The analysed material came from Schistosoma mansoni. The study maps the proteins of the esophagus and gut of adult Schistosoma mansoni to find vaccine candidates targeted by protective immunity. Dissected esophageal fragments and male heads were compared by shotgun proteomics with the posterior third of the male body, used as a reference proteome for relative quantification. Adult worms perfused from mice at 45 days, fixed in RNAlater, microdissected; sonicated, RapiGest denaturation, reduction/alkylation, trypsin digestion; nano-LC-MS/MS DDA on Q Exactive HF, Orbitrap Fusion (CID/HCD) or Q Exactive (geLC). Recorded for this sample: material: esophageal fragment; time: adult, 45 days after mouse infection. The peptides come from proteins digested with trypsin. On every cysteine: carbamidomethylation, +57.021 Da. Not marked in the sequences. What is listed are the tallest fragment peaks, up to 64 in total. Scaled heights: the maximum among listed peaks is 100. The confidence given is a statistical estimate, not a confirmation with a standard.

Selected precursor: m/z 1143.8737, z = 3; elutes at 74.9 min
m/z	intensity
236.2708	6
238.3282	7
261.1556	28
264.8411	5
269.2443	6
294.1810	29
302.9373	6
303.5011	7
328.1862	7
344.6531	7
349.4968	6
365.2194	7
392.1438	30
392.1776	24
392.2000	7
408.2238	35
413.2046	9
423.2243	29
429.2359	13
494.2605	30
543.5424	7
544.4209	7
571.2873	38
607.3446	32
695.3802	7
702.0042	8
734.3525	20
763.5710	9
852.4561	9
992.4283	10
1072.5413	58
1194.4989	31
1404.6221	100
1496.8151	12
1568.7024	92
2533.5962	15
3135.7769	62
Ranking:
#1 LDVTPPVEALSASAFGNNNQPLSDEEYYFNK [probable]
Modified residues: none
Molecular formula: C153H225N37O53
Theoretical neutral mass: 3428.6048 Da
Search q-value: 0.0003
Order not shown by the fragments: L1-V3, P5-Q20, P21-L22, S23-D24, N30-K31
Ions assigned: 261.1556 (y2), 408.2238 (y3), 571.2873 (y4), 734.3525 (y5), 992.4283 (y7), 1194.4989 (y9), 1404.6221 (y11), 328.1862 (b3), 429.2359 (b4), 294.1810 (int. PPV), 413.2046 (int. DVTP), 423.2243 (int. PPVE), 494.2605 (int. PPVEA), 607.3446 (int. PPVEAL)